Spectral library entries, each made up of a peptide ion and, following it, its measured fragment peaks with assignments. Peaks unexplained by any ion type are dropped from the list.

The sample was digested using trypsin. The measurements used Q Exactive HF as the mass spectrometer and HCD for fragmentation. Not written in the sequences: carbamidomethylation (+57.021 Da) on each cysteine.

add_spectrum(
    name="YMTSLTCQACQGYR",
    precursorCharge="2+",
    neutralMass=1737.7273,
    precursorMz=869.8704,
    peak_list={
    136.076: (27.6, "imm Y"),
    175.119: (13.4, "y1"),
    267.117: (59.0, "a2"),
    295.111: (24.2, "b2"),
    395.201: (13.1, "y3"),
    523.258: (15.7, "y4"),
    683.297: (23.9, "y5"),
    754.330: (23.3, "y6"),
    882.397: (20.9, "y7"),
    1042.419: (28.3, "y8"),
    1143.469: (100.0, "y9"),
    1343.570: (21.2, "y11")
}
)
Confidence: near certain, 99%

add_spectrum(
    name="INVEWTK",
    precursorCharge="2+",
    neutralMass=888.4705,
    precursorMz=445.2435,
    peak_list={
    129.103: (26.7, "y1-H2O"),
    130.086: (16.8, "y1-NH3"),
    147.113: (31.4, "y1"),
    159.092: (19.7, "imm W"),
    200.139: (14.9, "a2"),
    211.107: (15.2, "b2-NH3"),
    214.118: (9.2, "internal NV"),
    228.134: (51.5, "b2"),
    248.160: (33.6, "y2"),
    331.679: (18.7, "y5++"),
    343.161: (19.7, "internal NVE"),
    434.242: (41.6, "y3"),
    545.271: (8.0, "y4-H2O"),
    563.284: (42.6, "y4"),
    662.350: (81.7, "y5"),
    759.365: (43.1, "y6-NH3"),
    776.396: (100.0, "y6")
}
)
Confidence: near certain, 99%

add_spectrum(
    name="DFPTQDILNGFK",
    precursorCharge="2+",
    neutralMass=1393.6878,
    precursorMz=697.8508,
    peak_list={
    120.081: (10.9, "imm F"),
    130.086: (2.1, "y1-NH3"),
    147.113: (7.1, "y1"),
    171.113: (16.9, "internal PT-CO"),
    181.098: (1.8, "internal PT-H2O"),
    199.108: (23.6, "internal PT"),
    230.113: (1.8, "internal TQ"),
    235.108: (77.6, "a2"),
    263.102: (11.9, "b2"),
    294.180: (2.3, "y2"),
    309.155: (9.5, "internal PTQ-H2O"),
    327.165: (6.4, "internal PTQ"),
    351.201: (10.0, "y3"),
    442.194: (11.1, "internal PTQD"),
    465.246: (17.0, "y4"),
    518.283: (1.5, "y9++"),
    555.278: (6.6, "internal PTQDI"),
    557.802: (7.6, "y10-H2O++"),
    566.803: (100.0, "y10++"),
    578.330: (14.3, "y5"),
    691.414: (12.6, "y6"),
    806.444: (24.5, "y7"),
    917.472: (6.6, "y8-NH3"),
    934.499: (29.5, "y8"),
    1018.525: (2.4, "y9-NH3"),
    1035.548: (33.6, "y9"),
    1132.594: (35.9, "y10")
}
)
Confidence: near certain, 99%

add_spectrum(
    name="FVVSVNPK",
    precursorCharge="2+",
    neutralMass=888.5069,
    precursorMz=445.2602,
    peak_list={
    120.081: (82.6, "imm F"),
    129.102: (1.5, "y1-H2O"),
    147.112: (2.6, "y1"),
    187.107: (4.4, "internal VS"),
    219.149: (100.0, "a2"),
    226.154: (5.3, "y2-H2O"),
    244.165: (33.4, "y2"),
    247.144: (26.4, "b2"),
    301.152: (2.5, "internal SVN"),
    313.187: (2.0, "y6-H2O++"),
    322.190: (1.3, "y6++"),
    341.181: (7.1, "y3-NH3"),
    358.208: (11.6, "y3"),
    400.220: (6.6, "internal VSVN"),
    457.276: (6.7, "y4"),
    544.309: (33.7, "y5"),
    625.364: (1.3, "y6-H2O"),
    643.377: (92.1, "y6"),
    742.447: (8.3, "y7")
}
)
Confidence: near certain, 99%

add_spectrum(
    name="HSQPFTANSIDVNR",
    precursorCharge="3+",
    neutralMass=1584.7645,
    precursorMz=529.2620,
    peak_list={
    101.071: (16.0, "imm Q"),
    110.072: (21.9, "imm H"),
    120.081: (25.0, "imm F"),
    340.662: (25.7, "b6-H2O++"),
    353.155: (42.7, "b3"),
    388.229: (38.2, "y3"),
    503.258: (100.0, "y4"),
    616.342: (30.0, "y5"),
    680.315: (30.4, "b6-H2O"),
    703.381: (29.3, "y6"),
    769.364: (20.2, "b7"),
    817.416: (25.5, "y7"),
    888.462: (9.6, "y8")
}
)
Confidence: near certain, 99%

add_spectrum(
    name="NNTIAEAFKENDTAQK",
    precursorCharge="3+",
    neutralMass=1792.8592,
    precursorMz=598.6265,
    peak_list={
    129.102: (34.0, "y1-H2O"),
    147.112: (22.6, "y1"),
    212.067: (40.9, "b2-NH3"),
    229.093: (50.4, "b2"),
    272.124: (15.6, "internal AEA"),
    312.129: (20.0, "b3-H2O"),
    313.113: (13.5, "b3-NH3"),
    330.140: (13.5, "b3"),
    447.255: (25.9, "y4"),
    576.288: (29.2, "y10++"),
    592.954: (13.9, "p-NH3+++"),
    631.800: (13.6, "y11-H2O++"),
    640.810: (29.8, "y11++"),
    676.328: (100.0, "y6"),
    732.869: (38.8, "y13++"),
    783.388: (36.9, "y14++"),
    805.365: (30.1, "y7")
}
)
Confidence: near certain, 99%